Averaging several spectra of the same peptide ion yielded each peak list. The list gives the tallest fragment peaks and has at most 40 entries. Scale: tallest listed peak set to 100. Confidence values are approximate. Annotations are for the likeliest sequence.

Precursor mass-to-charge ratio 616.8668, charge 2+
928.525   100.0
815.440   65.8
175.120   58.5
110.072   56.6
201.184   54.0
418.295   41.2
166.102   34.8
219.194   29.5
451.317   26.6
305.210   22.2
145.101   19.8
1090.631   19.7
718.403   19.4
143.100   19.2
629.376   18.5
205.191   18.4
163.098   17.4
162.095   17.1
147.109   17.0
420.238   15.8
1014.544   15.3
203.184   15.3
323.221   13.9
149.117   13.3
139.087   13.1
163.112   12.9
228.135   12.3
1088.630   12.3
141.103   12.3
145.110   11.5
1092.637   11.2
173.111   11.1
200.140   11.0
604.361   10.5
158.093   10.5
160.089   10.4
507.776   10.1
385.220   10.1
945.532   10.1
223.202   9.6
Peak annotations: 175.120 -> y1 +R, 629.376 -> y5, 815.440 -> y7 +GE, 418.295 -> b1 +[+304.2054]-I, 604.361 -> b3 +GE, 718.403 -> b4 +N, 945.532 -> b6 +IN, 158.093 -> y1-NH3, 385.220 -> y3-NH3, 305.210 -> whole tag
Best candidate: [+304.2054]-IGENINIR 99%
Modifications: an iTRAQ 8-plex tag on the N-terminus; Chemical formula: C46[13C]7H93N16[15N]O16; Theoretical neutral mass: 1231.7191 Da; Bonds covered: 5 of 7; Species: Escherichia coli

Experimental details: Taxonomy: Escherichia coli. The peptide ions were fragmented by HCD.